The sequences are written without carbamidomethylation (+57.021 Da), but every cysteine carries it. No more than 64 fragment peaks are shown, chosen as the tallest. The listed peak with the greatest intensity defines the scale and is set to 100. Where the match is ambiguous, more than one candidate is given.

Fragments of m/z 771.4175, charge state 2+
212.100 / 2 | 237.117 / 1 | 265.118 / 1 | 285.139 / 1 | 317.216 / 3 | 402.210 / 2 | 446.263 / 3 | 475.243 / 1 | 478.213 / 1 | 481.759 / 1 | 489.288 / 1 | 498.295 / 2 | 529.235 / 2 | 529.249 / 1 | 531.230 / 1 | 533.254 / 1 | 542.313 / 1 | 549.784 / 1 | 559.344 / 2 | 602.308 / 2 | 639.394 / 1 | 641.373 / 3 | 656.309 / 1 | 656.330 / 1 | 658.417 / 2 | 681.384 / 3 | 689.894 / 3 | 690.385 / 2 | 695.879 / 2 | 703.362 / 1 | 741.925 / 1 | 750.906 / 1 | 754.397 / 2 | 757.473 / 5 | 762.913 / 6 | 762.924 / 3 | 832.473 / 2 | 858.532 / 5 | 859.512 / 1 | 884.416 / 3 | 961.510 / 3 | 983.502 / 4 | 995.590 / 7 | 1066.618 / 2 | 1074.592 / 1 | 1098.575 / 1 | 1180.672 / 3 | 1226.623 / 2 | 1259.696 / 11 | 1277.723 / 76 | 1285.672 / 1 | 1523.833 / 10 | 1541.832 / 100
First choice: YTPNAHTVVIELGK, 99%
Molecular formula: C70H112N18O21; Precursor error: -2.9 ppm; Source protein: Large ribosomal subunit protein bL25 (rplY, A5FKV4); Protein positions: 53-66; Termini: one end was not made by the enzyme
Peaks accounted for:
1541.832	precursor
1277.723	y12
1259.696	y12-H2O
995.590	y9
762.913	precursor-NH3 2+
858.532	y8
757.473	y7
983.502	b9
689.894	y13 2+
884.416	b8
1180.672	y11
446.263	y4
681.384	y13-NH3 2+
317.216	y3
559.344	y5
498.295	y9 2+
529.235	b5-H2O
1066.618	y10
658.417	y6
542.313	y5-NH3
265.118	b2
489.288	y9-H2O 2+

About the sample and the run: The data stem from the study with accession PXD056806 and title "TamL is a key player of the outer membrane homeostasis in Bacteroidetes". This one is from Flavobacterium johnsoniae. Sample conditions: medium: CYE medium. Peptides were generated by digestion with trypsin. The mass spectrometer used for acquisition was timsTOF Pro.